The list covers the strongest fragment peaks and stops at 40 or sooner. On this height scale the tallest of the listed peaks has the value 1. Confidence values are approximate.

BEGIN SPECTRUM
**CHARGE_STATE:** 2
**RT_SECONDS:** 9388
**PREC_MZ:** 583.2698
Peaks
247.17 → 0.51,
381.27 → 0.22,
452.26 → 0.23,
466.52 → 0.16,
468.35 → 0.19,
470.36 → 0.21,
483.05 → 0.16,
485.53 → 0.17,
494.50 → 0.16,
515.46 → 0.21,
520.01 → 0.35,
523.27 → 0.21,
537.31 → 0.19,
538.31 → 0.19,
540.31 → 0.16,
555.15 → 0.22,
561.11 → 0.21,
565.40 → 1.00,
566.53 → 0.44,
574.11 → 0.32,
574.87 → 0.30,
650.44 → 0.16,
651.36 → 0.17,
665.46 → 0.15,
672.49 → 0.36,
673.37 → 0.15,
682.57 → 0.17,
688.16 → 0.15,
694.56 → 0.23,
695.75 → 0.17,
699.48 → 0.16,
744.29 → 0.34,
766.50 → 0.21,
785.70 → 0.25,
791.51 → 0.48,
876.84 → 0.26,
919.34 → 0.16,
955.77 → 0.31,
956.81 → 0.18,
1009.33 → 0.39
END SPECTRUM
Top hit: (carb)-IGWDLYQPM, probability 80%; none of these, probability 20%
Precursor neutral mass: 1164.525 Da
Matched peaks:
247.17 → y2
791.51 → b6
1009.33 → y8
574.11 → parent-H2O 2+
515.46 → b4
766.50 → y6
538.31 → y4
651.36 → y5
919.34 → b7

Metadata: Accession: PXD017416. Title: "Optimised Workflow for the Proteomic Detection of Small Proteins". Species: Bacillus subtilis subsp. subtilis str. 168. Experimental condition: strain: 168 trp+; material: cells; extract: Lys-C digest; method: LTQ Orbitrap Elite, CID. The data were collected using CID fragmentation. MS2 resolution: low (0.5 m/z tolerance).